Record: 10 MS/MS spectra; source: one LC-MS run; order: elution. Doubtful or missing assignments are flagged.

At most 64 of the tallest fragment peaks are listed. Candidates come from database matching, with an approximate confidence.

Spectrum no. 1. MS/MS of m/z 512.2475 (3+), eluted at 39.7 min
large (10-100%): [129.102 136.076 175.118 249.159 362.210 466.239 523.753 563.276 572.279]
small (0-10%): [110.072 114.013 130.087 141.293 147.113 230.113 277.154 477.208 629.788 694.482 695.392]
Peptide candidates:
1. LYDPN[Deamidated]GGKDNERR (90%)
Error: +2.3 ppm | Stretches of unproven order: L1-Y2, G6-R12
What each peak is: 572.279 y10++ | 136.076 immonium Y | 466.239 y8++ | 249.159 a2+ | 175.118 y1+ | 523.753 y9++ | 563.276 y10-H2O++ | 629.788 y11++ | 277.154 b2+

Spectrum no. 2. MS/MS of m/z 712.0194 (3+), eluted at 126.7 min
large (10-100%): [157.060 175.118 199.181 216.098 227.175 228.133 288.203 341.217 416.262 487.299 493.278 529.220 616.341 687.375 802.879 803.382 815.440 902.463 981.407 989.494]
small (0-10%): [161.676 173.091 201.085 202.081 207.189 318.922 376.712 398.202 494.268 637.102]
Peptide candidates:
1. ILNSTPSTENSSSQAEAQLR picked at isotope +1 (99%)
Stretches of unproven order: S4-T5, P6-S11
What each peak is: 687.375 y6+ | 616.341 y5+ | 199.181 a2+ | 487.299 y4+ | 341.217 b3+ | 175.118 y1+ | 227.175 b2+ | 902.463 y8+ | 216.098 int SQ | 288.203 y2+ | 416.262 y3+ | 815.440 y7+ | 803.382 y15++ 13C | 989.494 y9+ | 802.879 y15++ | 228.133 int LN | 202.081 int NS | 173.091 int AE-CO | 201.085 int AE

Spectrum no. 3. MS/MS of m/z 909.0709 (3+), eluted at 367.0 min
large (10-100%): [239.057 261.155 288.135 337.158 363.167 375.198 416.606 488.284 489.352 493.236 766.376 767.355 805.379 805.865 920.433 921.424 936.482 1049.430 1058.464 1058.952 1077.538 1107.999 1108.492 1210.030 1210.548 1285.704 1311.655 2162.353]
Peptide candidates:
1. GTFGFVEFDDSRDAEDAVYDLNNK picked at isotope +1 (35%)
What each peak is: 1108.492 y19++ 13C | 261.155 y2+ | 1210.030 y21++ | 936.482 y8+ | 1107.999 y19++ | 1058.464 y18++ | 488.284 y4+ | 288.135 b3-H2O+ | 363.167 b4+ | 805.379 y14++ | 375.198 y3+ | 766.376 y6+

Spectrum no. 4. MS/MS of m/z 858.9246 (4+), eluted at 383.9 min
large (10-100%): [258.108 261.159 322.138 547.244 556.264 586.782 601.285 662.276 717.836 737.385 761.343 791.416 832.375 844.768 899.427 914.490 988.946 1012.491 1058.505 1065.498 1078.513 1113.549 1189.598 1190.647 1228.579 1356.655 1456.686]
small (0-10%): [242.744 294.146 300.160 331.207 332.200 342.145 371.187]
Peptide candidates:
1. TGYLPLTQDSLIPGPIGYHDYQGIAVDENER picked at isotope +1 (60%)
What each peak is: 1065.498 y19++ | 832.375 y7+ | 761.343 y6+ | 1113.549 y20-NH3++ | 547.244 y4+ | 662.276 y5+ | 1058.505 b10-H2O+ | 1189.598 b11+ | 322.138 b3+ | 294.146 a3+

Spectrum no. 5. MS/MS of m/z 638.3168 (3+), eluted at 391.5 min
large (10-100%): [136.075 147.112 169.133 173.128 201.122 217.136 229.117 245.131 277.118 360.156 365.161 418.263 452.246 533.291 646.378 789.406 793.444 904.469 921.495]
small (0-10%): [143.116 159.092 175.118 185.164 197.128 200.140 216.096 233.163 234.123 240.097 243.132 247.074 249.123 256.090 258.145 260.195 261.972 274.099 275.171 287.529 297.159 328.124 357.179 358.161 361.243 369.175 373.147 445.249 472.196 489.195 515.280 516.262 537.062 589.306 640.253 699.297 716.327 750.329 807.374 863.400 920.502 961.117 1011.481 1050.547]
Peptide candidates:
1. IMDIENFEQFLN[Deamidated]GTIK (99%)
Error: -0.1 ppm | Stretches of unproven order: I1-M2, I4-N6
What each peak is: 533.291 y5+ | 646.378 y6+ | 360.156 b3+ | 793.444 y7+ | 418.263 y4+ | 217.136 a2+ | 201.122 y4-NH3++ | 921.495 y8+ | 147.112 y1+ | 904.469 y8-NH3+ | 229.117 int DI | 277.118 int FE | 452.246 y8-H2O++ | 245.131 b2+ | 260.195 y2+ | 716.327 b6+ | 515.280 y5-H2O+ | 863.400 b7+ | 1050.547 y9+ | 361.243 y3+ | 516.262 y5-NH3+ | 358.161 int DIE | 243.132 int IE | 699.297 b6-NH3+ | 258.145 y5-H2O++ | 249.123 int FE-CO | 247.074 int MD

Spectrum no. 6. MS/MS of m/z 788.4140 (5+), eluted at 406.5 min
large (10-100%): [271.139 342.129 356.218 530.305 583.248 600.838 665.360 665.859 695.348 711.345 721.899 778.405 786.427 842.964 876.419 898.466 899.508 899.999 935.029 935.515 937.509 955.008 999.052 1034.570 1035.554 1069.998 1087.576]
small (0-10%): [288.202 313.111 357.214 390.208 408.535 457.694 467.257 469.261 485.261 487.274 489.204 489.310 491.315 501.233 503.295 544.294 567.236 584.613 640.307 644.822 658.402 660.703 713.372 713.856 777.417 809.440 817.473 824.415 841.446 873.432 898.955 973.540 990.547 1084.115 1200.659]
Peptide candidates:
1. ILKPNNEQPDEFEQSVAQAILELELNSDLKNQLR picked at isotope +2 (98%)
Stretches of unproven order: I1-E7, D10-S15, V16-A17, S27-L29, N31-Q32, L33-R34
What each peak is: 842.964 y14++ | 721.899 y12++ | 786.427 y13++ | 899.508 y15++ | 600.838 y10++ | 1034.570 b9+ | 665.859 y11++ 13C | 999.052 y17++ | 1087.576 y9+ | 937.509 b8+ | 935.029 y16++ | 342.129 int PDE | 356.218 int ILE | 665.360 y11++ | 530.305 y4+ | 876.419 b15-H2O++ | 271.139 int AQA | 583.248 int PNNEQ | 469.261 b8++ | 973.540 y8+ | 1200.659 y10+ | 487.274 y8++ | 990.547 y17-NH3++ | 1084.115 y19++ | 544.294 y9++ | 809.440 b7+ | 777.417 y13-H2O++ | 658.402 y5+ | 485.261 int LELE | 357.214 int DLK | 288.202 y2+

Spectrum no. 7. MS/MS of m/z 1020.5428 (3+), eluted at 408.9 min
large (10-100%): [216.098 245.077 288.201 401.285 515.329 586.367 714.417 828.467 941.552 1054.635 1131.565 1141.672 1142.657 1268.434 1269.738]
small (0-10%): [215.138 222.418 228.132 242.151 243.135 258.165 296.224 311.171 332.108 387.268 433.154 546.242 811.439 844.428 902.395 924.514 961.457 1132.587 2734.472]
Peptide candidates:
1. VVINGYGEEGLLTSDEIQSLINQANLLR picked at isotope +1 (90%)
Stretches of unproven order: V1-E9, G10-L11, L12-I17, L27-R28
What each peak is: 828.467 y7+ | 941.552 y8+ | 1141.672 y10+ | 1269.738 y11+ | 586.367 y5+ | 1131.565 b11+ | 1054.635 y9+ | 515.329 y4+ | 288.201 y2+ | 401.285 y3+ | 714.417 y6+ | 216.098 int QS | 245.077 int DE | 433.154 int TSDE | 811.439 y7-NH3+ | 332.108 int SDE | 243.135 int EI | 924.514 y8-NH3+ | 961.457 b9+ | 215.138 int LT | 228.132 int IN | 242.151 int IQ | 258.165 y4++

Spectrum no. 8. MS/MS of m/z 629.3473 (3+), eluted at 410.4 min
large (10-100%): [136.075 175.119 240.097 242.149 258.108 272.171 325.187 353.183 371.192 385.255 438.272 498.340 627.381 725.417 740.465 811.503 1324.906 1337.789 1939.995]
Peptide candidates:
1. EQLIIGAMAM[Oxidation]ALEIIPR picked at isotope +1 (65%)
2. EQLIIGAM[Oxidation]AMALEIIPR picked at isotope +1 (30%)
What each peak is under the best match: 627.381 y5+ | 272.171 y2+ | 353.183 b3-H2O+ | 498.340 y4+ | 740.465 y6+ | 240.097 b2-H2O+ | 371.192 b3+ | 811.503 y7+ | 175.119 y1+ | 258.108 b2+ | 385.255 y3+ | 725.417 b7+ | 242.149 int QL

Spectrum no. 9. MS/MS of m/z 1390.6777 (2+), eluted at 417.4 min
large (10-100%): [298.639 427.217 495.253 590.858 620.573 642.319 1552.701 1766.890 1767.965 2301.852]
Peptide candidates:
1. DPTLDLNDEPSGLLALDNMIFFSNK picked at isotope +1 (60%)
What each peak is: 427.217 b4+ | 642.319 y5+ | 495.253 y4+ | 1766.890 y16+

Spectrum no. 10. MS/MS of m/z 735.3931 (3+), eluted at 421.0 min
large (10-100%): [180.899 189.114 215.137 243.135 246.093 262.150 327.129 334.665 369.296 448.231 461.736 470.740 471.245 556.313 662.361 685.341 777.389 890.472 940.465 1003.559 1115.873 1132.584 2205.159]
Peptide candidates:
1. QSQLVESSVLELIDTLWSR picked at isotope +1 (99%)
Stretches of unproven order: Q1-V5, S7-L10, T15-L16, S18-R19
What each peak is: 777.389 y6+ | 448.231 y3+ | 890.472 y7+ | 662.361 y5+ | 1003.559 y8+ | 556.313 b5+ | 243.135 int LE | 262.150 y2+ | 327.129 b3-NH3+ | 940.465 b9-H2O+ | 471.245 int ELID | 1132.584 y9+ | 685.341 b6+ | 215.137 int TL

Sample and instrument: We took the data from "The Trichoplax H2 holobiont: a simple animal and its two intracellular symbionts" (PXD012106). Species sampled: Trichoplax sp. H2. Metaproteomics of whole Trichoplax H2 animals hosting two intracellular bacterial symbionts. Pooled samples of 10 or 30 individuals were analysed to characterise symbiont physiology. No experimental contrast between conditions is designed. Sample details: material: whole animals. The peptides result from digestion with trypsin. Mass spectrometer Q Exactive, fragmentation HCD.